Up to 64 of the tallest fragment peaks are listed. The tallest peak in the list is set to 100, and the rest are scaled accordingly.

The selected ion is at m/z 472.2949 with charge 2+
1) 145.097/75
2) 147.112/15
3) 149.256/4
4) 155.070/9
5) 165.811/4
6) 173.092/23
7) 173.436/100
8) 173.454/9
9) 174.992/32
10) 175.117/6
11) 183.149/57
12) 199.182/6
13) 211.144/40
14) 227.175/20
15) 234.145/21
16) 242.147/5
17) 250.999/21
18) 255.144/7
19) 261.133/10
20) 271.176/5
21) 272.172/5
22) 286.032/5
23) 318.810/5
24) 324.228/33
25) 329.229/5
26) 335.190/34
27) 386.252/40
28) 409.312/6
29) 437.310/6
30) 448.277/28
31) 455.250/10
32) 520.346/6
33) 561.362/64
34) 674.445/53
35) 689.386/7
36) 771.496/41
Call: TAPLLLTSK
Estimated confidence: very strong
Modified residues: none
Matched intensity: 69%
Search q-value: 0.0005
Source protein: Precursor of the S-layer proteins (slpA, Q183M8)
Fragment annotation: 145.097 is a(2); 147.112 is y(1); 173.092 is b(2); 183.149 is internal-PL-28; 199.182 is internal-LL-28; 211.144 is internal-PL; 227.175 is internal-LL; 234.145 is y(2); 242.147 is a(3); 324.228 is internal-PLL; 335.190 is y(3); 386.252 is y(7)^2; 437.310 is internal-PLLL; 448.277 is y(4); 561.362 is y(5); 674.445 is y(6); 771.496 is y(7)

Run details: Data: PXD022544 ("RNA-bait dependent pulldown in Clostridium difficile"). Sample species: Clostridioides difficile 630. Experimental condition: strain: 630; material: cell lysate; extract: RNA-bait pull-down eluate (streptavidin beads). Proteolytic enzyme: trypsin. Fragmentation was carried out by HCD, with Orbitrap Fusion as the instrument.